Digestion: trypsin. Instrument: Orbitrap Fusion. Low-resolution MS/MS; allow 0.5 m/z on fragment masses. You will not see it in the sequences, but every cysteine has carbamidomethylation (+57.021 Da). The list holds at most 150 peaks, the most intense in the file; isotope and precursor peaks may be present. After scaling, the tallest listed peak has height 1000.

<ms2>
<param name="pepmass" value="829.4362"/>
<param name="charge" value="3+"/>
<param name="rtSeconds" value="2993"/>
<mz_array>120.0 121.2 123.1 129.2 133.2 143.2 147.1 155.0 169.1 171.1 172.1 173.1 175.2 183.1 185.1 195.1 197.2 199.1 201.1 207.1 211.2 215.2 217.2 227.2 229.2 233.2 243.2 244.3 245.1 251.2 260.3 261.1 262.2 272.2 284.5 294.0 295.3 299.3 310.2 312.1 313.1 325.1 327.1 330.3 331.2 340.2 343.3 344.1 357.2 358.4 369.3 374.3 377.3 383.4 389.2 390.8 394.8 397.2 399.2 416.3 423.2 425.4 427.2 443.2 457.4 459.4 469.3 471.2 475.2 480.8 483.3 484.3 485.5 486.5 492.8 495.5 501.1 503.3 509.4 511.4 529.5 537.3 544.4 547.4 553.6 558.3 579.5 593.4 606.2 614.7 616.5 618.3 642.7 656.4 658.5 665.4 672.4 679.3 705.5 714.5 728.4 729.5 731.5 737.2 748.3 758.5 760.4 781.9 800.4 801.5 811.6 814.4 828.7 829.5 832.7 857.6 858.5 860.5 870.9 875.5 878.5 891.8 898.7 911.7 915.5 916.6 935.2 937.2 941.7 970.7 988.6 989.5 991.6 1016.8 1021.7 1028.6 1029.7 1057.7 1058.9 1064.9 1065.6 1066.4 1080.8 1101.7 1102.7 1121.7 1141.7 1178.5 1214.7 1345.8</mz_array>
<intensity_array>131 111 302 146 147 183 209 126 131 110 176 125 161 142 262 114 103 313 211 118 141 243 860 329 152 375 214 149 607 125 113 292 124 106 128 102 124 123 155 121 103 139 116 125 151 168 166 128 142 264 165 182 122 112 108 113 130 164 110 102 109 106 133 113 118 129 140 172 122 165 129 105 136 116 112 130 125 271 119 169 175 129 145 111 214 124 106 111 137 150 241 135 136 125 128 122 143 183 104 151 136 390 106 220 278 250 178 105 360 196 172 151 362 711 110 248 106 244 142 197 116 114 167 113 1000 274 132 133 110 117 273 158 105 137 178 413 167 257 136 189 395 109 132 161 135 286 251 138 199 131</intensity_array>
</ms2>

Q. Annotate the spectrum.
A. 147.1 -> y1, 310.2 -> y2, 457.4 -> y3, 558.3 -> y4, 672.4 -> y5, 729.5 -> y6, 800.4 -> y7, 915.5 -> y8, 1028.6 -> y9, 1141.7 -> y10, 878.5 -> y15²⁺, 935.2 -> y16²⁺, 1016.8 -> y17²⁺, 1121.7 -> y19²⁺, 1178.5 -> y20²⁺, 245.1 -> b2, 358.4 -> b3, 618.3 -> b5, 731.5 -> b6, 860.5 -> b7, 988.6 -> b8, 1345.8 -> b11, 129.2 -> y1-H2O, 227.2 -> b2-H2O, 217.2 -> a2, 330.3 -> a3, 801.5 -> y7 iso1, 916.6 -> y8 iso1, 989.5 -> b8 iso1, 1029.7 -> y9 iso1

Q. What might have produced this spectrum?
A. {"MILPYLEKEDILIDAGNTFYK": "very strong"}

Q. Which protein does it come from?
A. 6-phosphogluconate dehydrogenase, decarboxylating (gnd, P57208), residues 86 to 106.